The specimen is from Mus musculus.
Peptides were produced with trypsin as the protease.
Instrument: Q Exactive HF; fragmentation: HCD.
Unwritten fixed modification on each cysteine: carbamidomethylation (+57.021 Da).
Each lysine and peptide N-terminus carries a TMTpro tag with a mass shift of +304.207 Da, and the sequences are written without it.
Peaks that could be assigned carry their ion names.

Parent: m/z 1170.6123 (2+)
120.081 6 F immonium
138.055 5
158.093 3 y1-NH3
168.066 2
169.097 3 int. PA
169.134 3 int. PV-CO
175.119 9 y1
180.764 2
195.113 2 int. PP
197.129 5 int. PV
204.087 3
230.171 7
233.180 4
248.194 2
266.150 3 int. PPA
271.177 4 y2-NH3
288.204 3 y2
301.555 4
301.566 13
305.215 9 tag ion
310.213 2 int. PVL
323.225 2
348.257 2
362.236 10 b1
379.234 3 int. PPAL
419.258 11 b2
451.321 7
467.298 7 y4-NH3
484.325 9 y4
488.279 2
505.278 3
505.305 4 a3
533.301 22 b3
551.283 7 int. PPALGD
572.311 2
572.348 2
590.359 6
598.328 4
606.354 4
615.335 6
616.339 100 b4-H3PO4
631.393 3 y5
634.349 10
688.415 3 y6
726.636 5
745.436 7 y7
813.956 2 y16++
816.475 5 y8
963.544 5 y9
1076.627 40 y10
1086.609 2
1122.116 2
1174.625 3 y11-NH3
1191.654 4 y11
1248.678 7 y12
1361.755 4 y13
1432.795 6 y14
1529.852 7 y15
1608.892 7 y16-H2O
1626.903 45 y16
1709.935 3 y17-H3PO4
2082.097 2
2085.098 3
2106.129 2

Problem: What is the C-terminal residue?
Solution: Arginine, R.

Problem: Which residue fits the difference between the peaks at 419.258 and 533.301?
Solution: Here the gap is 114.043, a match for asparagine (N) with its residue mass of 114.043.

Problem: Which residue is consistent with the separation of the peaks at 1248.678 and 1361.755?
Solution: Taking the difference yields 113.077, in agreement with leucine or isoleucine (L/I), residue mass 113.084.

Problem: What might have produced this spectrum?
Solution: GGNT(+79.97)PPALGDLFAGGFPVLR (confident)

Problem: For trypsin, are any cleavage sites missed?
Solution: No site was missed.

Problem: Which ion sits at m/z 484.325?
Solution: The peak at m/z 484.325 is assigned to y4, which represents the last 4 residues (PVLR), charge 1+.

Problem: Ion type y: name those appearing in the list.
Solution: y1, y2, y4, y5, y6, y7, y8, y9, y10, y11, y12, y13, y14, y15 and y16.